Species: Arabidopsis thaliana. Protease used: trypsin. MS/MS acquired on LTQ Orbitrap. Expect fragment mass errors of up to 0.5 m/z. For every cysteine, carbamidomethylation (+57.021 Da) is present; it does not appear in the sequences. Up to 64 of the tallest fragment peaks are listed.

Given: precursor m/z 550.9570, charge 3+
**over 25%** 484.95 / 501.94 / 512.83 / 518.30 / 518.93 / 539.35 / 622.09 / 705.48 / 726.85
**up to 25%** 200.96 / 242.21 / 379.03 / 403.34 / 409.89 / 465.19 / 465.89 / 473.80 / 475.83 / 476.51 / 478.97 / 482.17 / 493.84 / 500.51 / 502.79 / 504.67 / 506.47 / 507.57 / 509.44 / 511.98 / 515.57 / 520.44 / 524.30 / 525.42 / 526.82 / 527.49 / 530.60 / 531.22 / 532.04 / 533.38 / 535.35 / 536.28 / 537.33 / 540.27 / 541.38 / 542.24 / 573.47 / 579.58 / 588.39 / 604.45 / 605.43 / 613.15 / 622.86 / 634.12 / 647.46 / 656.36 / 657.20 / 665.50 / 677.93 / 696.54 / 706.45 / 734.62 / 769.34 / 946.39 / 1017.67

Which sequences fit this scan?
LKS(+79.97)PKPSQTQSLTR (near certain)

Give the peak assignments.
precursor-H3PO4^3 = 518.30 | b10-H3PO4^2 = 539.35 | y6 = 705.48 | y11^2 = 622.09 | y9^2 = 509.44 | y4 = 476.51 | y12-H2O^2 = 696.54 | b10^2 = 588.39 | y12-H3PO4^2 = 656.36 | b9^2 = 524.30 | y5 = 604.45 | b9-H2O^2 = 515.57 | y13-H2O^3 = 507.57 | b8^2 = 473.80 | y5 isotope = 605.43 | b4 = 506.47 | b2 = 242.21 | y6 isotope = 706.45 | b7^2 = 409.89 | y9 = 1017.67 | y10^2 = 573.47

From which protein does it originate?
F5O11.10 (Q9LNA8), residues 280 to 293; it is shared, with other genes numbering 3.